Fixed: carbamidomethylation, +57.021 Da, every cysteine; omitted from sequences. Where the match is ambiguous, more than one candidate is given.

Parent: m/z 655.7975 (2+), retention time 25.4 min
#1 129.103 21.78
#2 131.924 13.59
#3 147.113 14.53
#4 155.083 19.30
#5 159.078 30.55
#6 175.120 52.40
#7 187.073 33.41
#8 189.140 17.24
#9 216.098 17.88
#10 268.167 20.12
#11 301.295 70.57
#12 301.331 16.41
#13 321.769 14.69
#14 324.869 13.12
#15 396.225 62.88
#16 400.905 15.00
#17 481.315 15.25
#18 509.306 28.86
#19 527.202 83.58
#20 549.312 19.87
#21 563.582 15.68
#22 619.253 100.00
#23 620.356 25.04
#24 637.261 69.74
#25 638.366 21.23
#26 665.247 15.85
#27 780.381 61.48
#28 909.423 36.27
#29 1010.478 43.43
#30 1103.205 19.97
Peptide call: DANTECANFIR (confidence 99%)
Modified residues: only the fixed ones; Chemical formula: C53H83N17O20S; Bond coverage: 7 of 10; Organism: Homo sapiens; Observed mass: 1309.580 Da
Fragment assignments: 159.078 -> a2, 175.120 -> y1, 187.073 -> b2, 549.312 -> y4, 620.356 -> y5, 780.381 -> y6, 909.423 -> y7, 1010.478 -> y8

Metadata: Species sampled: Homo sapiens. Recorded for this sample: material: explant culture medium; clinical group: normal (Collins grade 0-1); treatment: no treatment; time: pooled medium days 3-21; medium: low-glucose phenol red-free DMEM. Proteins were cut into peptides with trypsin. Spectra from Q Exactive HF-X, fragmentation method HCD.